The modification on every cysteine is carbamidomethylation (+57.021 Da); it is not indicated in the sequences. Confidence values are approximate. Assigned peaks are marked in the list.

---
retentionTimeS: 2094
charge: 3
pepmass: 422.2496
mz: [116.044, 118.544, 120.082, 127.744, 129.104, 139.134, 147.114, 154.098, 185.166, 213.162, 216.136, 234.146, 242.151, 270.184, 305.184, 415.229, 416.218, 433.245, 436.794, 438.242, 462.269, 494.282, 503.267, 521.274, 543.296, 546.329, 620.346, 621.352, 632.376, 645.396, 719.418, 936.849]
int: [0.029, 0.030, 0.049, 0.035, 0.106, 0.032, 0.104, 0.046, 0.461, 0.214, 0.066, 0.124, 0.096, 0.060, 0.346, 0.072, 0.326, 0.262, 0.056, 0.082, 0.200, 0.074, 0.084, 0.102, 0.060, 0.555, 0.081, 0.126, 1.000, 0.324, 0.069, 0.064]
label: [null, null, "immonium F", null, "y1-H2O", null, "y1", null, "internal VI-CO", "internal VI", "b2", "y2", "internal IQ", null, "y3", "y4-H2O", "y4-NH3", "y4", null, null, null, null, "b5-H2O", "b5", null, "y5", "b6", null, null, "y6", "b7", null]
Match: SKAFSVVIQASK [near certain]
PTMs: none
Chemical formula: C57H97N15O17
Calculated mass: 1263.7187 Da
Precursor mass error: +6.5 ppm
Share of listed intensity explained: 64%
Bonds covered: 8 of 11
Source protein: snRNA-activating protein complex subunit 1 (SNAPC1, Q16533)
Species: Homo sapiens
Neutral mass: 1263.727 Da

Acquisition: Sample source (organism): Homo sapiens. Protease for the digest: trypsin. Note that fragmentation was by HCD.